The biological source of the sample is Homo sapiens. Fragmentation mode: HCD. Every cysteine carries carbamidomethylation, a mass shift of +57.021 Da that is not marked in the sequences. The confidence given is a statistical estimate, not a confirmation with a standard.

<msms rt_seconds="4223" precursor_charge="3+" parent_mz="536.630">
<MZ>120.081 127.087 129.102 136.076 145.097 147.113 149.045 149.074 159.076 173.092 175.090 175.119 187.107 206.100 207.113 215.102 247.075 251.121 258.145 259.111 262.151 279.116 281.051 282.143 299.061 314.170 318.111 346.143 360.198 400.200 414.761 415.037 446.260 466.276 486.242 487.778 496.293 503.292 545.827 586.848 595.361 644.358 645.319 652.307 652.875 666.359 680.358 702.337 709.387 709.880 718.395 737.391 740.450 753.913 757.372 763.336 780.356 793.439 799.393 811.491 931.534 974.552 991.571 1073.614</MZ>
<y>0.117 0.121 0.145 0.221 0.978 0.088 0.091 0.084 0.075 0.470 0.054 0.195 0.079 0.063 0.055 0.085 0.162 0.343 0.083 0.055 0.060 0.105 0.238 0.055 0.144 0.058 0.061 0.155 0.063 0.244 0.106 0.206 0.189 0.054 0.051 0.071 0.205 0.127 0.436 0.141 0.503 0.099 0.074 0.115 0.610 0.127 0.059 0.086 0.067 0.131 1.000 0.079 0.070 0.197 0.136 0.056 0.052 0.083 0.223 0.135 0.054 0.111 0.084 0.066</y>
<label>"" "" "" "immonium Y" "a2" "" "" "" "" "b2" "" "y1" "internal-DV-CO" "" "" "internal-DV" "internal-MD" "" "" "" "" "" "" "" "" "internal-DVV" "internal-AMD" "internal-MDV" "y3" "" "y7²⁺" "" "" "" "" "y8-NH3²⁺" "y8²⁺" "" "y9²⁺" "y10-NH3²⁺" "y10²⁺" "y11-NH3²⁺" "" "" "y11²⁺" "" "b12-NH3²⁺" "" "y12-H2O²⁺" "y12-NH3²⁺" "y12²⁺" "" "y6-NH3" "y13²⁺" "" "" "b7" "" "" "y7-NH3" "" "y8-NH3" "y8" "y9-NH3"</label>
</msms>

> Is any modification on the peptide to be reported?
Negative.

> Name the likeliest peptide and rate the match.
TAMDVVYALKRQGR
Probability: 99%

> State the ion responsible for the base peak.
m/z 718.395: y12²⁺, the last 12 residues (MDVVYALKRQGR), charge 2+.